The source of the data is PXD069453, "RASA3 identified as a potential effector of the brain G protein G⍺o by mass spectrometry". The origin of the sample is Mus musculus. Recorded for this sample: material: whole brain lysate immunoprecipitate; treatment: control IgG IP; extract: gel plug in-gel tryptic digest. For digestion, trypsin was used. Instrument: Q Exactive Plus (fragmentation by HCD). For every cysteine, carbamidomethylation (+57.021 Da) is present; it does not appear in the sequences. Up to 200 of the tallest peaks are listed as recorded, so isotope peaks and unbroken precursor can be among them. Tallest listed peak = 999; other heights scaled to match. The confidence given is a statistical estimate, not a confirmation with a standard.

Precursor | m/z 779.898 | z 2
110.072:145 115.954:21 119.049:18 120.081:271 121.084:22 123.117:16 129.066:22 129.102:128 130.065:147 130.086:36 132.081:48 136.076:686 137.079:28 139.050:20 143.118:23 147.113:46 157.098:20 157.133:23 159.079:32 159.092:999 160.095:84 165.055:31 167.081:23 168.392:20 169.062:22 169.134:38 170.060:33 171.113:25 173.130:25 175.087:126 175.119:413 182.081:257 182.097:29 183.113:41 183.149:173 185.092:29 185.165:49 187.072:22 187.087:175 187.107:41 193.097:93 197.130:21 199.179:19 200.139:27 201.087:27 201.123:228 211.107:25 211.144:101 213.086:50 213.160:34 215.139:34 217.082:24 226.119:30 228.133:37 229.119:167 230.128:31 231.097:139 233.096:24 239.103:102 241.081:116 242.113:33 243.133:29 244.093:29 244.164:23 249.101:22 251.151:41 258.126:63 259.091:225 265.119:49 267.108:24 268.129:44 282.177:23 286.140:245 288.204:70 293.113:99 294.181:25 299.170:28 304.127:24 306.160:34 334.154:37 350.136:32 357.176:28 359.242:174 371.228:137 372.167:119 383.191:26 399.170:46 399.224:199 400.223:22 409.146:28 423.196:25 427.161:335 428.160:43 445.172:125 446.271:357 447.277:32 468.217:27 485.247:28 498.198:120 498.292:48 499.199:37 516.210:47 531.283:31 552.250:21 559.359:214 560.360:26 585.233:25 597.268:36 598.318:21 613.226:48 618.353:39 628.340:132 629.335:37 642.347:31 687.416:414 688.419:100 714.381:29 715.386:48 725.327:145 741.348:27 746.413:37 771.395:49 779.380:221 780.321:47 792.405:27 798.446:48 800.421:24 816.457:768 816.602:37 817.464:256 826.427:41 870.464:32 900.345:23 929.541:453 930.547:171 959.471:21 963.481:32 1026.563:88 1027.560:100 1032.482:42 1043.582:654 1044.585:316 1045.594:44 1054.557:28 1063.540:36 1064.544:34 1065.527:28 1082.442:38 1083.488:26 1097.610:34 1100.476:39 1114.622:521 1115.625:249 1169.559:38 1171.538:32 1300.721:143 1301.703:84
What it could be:
#1 EQ[Deamidated]WANLEQLSAIR [0.98]
Chemical formula: C68H107N19O23
Matched intensity: 59%
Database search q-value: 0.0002
Taxon: Mus musculus
Observed mass: 1557.781 Da
Residues whose order the peaks leave open: none
Peaks accounted for:
y1+ 175.12
y2+ 288.20
y3+ 359.24
y4+ 446.27
y5+ 559.36
y6+ 687.42
y7+ 816.46
y8+ 929.54
y9+ 1043.58
y10+ 1114.62
y11+ 1300.72
y12++ 715.39
b2+ 259.09
b3+ 445.17
b4+ 516.21
y7-H2O+ 798.45
y9-NH3+ 1026.56
y10-NH3+ 1097.61
y11-NH3++ 642.35
b2-H2O+ 241.08
b3-H2O+ 427.16
b4-H2O+ 498.20
b5-NH3+ 613.23
b6-H2O+ 725.33
a2+ 231.10
precursor-NH3++ 771.40
internal LS-CO 173.13
internal LS-H2O 183.11
internal NL-CO 200.14
internal LS 201.12
internal LE-CO 215.14
internal NL 228.13
internal WA-CO 230.13
internal LE 243.13
internal WA 258.13
internal ANL 299.17
internal NLE 357.18
internal WAN 372.17
immonium W 159.09
immonium W isotope 160.10
b3-H2O+ isotope 428.16
y4+ isotope 447.28
b4-H2O+ isotope 499.20
y5+ isotope 560.36
y6+ isotope 688.42
y7+ isotope 817.46
y8+ isotope 930.55
y9-NH3+ isotope 1027.56
y9+ isotope 1044.59
y9+ 2nd isotope 1045.59
y10+ isotope 1115.63